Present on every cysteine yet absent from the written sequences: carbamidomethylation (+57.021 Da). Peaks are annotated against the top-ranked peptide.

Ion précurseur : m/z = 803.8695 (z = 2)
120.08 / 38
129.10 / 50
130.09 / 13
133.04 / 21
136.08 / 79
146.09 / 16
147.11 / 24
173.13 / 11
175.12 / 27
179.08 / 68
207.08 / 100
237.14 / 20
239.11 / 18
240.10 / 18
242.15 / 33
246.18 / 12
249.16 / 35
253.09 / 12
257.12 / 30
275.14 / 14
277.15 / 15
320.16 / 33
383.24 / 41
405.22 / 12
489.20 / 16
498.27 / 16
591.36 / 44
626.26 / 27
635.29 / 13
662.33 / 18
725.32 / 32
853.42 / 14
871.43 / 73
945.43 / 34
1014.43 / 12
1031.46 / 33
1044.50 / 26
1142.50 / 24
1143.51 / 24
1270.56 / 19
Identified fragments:
imm. F: 120.08
y_1-18: 129.10
y_1-17: 130.09
imm. C(cam): 133.04
imm. Y: 136.08
y_1: 147.11
a_1: 179.08
b_1: 207.08
internal HV: 237.14
internal LQ: 242.15
y_2: 246.18
internal DH: 253.09
internal QQ: 257.12
b_2: 320.16
y_3: 383.24
internal PFED: 489.20
y_4: 498.27
internal PFEDH: 626.26
y_10-18^2+: 635.29
internal PFEDHV: 725.32
y_7-18: 853.42
y_7: 871.43
y_8-17: 1014.43
y_8: 1031.46
y_9-17: 1142.50
y_10-17: 1270.56
Best candidate: (carb)-YLQQCPFEDHVK [0.99]
Calculated monoisotopic mass: 1605.7246 Da | Explained intensity: 73% | From protein: Albumin (ALB, P02768) | Protein positions: 54-65 | Measured neutral mass: 1605.724 Da

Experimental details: The material is from Homo sapiens. Conditions of this sample: material: lung tissue; clinical group: adjacent non-tumor lung; method: label-free LC-MS/MS, Q Exactive, basic reversed-phase fractionation; fraction: bRPLC fraction 12. These are HCD spectra.